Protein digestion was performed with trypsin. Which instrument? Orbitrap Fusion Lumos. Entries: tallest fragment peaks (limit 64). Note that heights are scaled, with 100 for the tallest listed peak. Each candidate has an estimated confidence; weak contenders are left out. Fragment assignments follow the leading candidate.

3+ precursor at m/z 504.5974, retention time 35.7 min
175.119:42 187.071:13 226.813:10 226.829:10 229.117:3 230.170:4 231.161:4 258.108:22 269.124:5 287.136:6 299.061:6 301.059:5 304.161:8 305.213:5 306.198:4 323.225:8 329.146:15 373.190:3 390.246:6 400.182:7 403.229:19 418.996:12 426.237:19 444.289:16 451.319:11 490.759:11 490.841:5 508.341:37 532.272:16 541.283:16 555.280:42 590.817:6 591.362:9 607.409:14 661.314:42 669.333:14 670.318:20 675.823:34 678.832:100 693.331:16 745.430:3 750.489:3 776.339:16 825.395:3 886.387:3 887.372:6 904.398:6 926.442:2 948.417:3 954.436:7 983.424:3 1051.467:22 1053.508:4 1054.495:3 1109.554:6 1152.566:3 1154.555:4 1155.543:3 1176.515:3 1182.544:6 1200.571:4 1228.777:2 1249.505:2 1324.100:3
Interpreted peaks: 175.12 is y1 +R, 304.16 is y2 +Q(deam), 403.23 is y3 +V, 532.27 is y4 +E, 661.31 is y5 +E, 776.34 is y6 +D, 904.40 is y7 +Q, 1051.47 is y8 +F, 231.16 is b1 2+ +(tmtpro)-R, 426.24 is b4 2+ +FQD, 490.76 is b5 2+ +E, 1109.55 is b6 +E, 555.28 is b6 2+, 669.33 is b8 2+ +VQ(deam), 287.14 is y2-NH3, 886.39 is y7-H2O, 887.37 is y7-NH3, 305.21 is whole tag
What it could be:
  (tmtpro)-RFQDEEVQ(deam)R 0.99
Molecular formula: C58[13C]7H103N17[15N]2O22
Calculated mass: 1510.7701 Da
Mass error: +0.2 ppm
Explained intensity: 37%
Bond coverage: 8 of 8
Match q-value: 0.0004